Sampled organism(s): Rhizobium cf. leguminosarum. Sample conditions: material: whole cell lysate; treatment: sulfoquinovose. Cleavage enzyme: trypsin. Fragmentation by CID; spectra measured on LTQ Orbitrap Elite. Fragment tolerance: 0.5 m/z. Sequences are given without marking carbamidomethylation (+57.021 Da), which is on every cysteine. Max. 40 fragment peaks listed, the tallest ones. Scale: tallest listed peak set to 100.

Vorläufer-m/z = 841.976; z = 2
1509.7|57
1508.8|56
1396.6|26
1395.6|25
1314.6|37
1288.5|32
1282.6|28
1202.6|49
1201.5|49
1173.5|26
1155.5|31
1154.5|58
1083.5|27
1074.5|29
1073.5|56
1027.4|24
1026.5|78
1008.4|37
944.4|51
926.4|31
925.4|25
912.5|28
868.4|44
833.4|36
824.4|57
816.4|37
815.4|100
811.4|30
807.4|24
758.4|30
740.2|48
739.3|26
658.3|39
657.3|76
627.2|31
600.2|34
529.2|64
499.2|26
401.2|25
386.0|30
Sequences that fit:
1. GLVVLQEEGTGAQLIR: 99%
Theoretical neutral mass: 1681.9363 Da
Explained intensity: 72%
Bonds covered: 12 of 15
Precursor neutral mass: 1681.937 Da
Stretches of unproven order: G1-V4
Matched peaks: {"y3": 401.2, "y4": 529.2, "y5": 600.2, "y6": 657.3, "y7": 758.4, "y8": 815.4, "y9": 944.4, "y10": 1073.5, "y11": 1201.5, "y12": 1314.6, "b7": 739.3, "b8": 868.4, "b9": 925.4, "b10": 1026.5, "b11": 1083.5, "b12": 1154.5, "b13": 1282.6, "b14": 1395.6, "b15": 1508.8, "y13-NH3": 1396.6, "b10-H2O": 1008.4, "y6 13C": 658.3, "y8 13C": 816.4, "b10 13C": 1027.4, "y10 13C": 1074.5, "b12 13C": 1155.5, "b15 13C": 1509.7}